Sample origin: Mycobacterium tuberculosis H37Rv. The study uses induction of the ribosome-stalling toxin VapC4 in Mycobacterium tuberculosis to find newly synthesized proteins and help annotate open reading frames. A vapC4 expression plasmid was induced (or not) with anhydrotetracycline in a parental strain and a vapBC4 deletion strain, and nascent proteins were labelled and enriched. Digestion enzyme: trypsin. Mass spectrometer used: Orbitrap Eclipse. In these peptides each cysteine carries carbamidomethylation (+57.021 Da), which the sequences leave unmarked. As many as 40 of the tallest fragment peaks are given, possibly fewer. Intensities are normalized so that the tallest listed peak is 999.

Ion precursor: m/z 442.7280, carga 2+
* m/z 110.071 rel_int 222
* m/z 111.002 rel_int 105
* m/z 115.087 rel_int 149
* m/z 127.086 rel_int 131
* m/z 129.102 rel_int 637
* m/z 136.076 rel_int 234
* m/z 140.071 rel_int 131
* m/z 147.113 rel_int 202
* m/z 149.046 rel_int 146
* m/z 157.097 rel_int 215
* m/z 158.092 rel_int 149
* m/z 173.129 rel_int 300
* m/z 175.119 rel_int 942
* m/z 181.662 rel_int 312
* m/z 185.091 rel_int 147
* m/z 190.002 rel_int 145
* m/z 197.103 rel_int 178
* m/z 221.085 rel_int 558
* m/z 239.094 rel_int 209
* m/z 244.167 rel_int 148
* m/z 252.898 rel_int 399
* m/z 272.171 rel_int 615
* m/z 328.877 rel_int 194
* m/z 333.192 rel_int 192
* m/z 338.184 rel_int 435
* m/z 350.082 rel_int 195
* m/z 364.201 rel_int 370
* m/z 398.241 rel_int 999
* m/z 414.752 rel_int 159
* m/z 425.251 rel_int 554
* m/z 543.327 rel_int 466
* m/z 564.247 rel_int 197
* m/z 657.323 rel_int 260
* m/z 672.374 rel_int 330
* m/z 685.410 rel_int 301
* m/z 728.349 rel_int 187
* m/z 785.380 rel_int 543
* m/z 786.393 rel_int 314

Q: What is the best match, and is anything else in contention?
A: VGAGSDPGPK (very strong)

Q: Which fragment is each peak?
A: 398.241 = y4; 129.102 = a2; 785.380 = y9; 657.323 = y7; 157.097 = b2; 147.113 = y1; 728.349 = y8; 244.167 = y2

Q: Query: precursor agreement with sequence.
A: The expected m/z is 442.7272, making the error +1.7 ppm.